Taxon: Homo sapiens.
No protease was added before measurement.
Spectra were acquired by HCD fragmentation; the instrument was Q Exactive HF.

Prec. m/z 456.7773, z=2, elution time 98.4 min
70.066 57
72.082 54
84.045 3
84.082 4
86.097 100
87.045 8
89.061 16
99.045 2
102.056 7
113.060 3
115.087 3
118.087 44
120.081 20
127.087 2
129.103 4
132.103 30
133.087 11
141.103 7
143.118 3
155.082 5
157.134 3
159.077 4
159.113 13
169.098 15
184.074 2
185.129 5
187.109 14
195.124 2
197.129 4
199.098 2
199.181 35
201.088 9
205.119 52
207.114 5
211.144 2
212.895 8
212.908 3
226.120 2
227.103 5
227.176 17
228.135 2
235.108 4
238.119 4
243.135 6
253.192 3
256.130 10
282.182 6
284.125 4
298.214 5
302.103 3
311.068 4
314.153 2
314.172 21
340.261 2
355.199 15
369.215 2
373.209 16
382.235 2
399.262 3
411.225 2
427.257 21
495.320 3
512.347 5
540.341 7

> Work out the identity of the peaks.
118.087 → y1
205.119 → y2
373.209 → y4
227.176 → b2
298.214 → b3
427.257 → b4
540.341 → b5
187.109 → y2-H2O
355.199 → y4-H2O
199.181 → a2
399.262 → a4
512.347 → a5
141.103 → int. PA-CO
157.134 → int. LA-CO
159.077 → int. AS
169.098 → int. PA
185.129 → int. LA
201.088 → int. AE
211.144 → int. LP
238.119 → int. PAS-H2O
243.135 → int. EL
256.130 → int. PAS
282.182 → int. LPA
314.172 → int. LAE
369.215 → int. LPAS
411.225 → int. AELP
70.066 → P immonium
72.082 → V immonium
84.045 → E-H2O immonium
86.097 → L/I immonium
102.056 → E immonium

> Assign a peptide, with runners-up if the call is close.
LLAELPASV
Estimated confidence: 99%

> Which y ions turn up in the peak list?
y1, y2 and y4.

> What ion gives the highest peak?
At m/z 86.097 the ion is L/I immonium, which denotes the immonium ion of leucine or isoleucine.

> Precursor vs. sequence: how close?
A theoretical m/z of 456.7737 puts the error at +8.0 ppm.